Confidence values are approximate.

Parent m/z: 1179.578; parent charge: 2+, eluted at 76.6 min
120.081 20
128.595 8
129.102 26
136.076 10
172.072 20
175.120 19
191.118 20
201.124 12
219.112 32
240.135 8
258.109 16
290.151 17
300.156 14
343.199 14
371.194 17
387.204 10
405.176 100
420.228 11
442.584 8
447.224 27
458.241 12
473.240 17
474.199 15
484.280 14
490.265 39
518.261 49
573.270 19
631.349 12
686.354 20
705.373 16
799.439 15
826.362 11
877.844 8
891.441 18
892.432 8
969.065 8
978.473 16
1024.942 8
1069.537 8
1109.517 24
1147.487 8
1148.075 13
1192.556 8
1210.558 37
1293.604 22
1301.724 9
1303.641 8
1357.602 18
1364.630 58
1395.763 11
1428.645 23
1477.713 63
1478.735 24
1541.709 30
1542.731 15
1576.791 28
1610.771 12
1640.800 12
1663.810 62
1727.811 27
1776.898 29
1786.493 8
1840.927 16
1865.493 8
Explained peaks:
420.228: y3
705.373: y5
891.441: y7
978.473: y8
1109.517: y9
1210.558: y10
1357.602: y11
1428.645: y12
1541.709: y13
1640.800: y14
1727.811: y15
1840.927: y16
219.112: b2
290.151: b3
405.176: b4
518.261: b5
631.349: b6
129.102: y1-H2O
1192.556: y10-H2O
1293.604: y11-CH4SO
1364.630: y12-CH4SO
1477.713: y13-CH4SO
1576.791: y14-CH4SO
1776.898: y16-CH4SO
799.439: b8-H2O
191.118: a2
490.265: a5
201.124: int. IS
258.109: int. AAD
300.156: int. ADI
371.194: int. AADI
120.081: imm. F
Sequences that fit:
- FAADIISVLAM[Oxidation]TMSGEREC[Carbamidomethyl]LK, 99%
PTMs: oxidation on M11 and carbamidomethylation on C19
Molecular formula: C100H168N26O33S3
Calculated mass: 2357.1429 Da
Share of listed intensity explained: 65%
From protein: 26S proteasome non-ATPase regulatory subunit 2 (PSMD2, Q13200)
Protein positions: 121-141
Observed mass: 2357.141 Da
Residues whose order the peaks leave open: F1-A2, G15-E16, R17-E18, C19-K21

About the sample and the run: The sample originates from Homo sapiens. Conditions of this sample: clinical group: histologically normal; time: fetal; material: ovary; extract: basic reversed-phase peptide fractionation; method: basic reversed-phase fractionation, LTQ Orbitrap Elite; fraction: 04. Proteolysis: trypsin. The fragments were produced by HCD.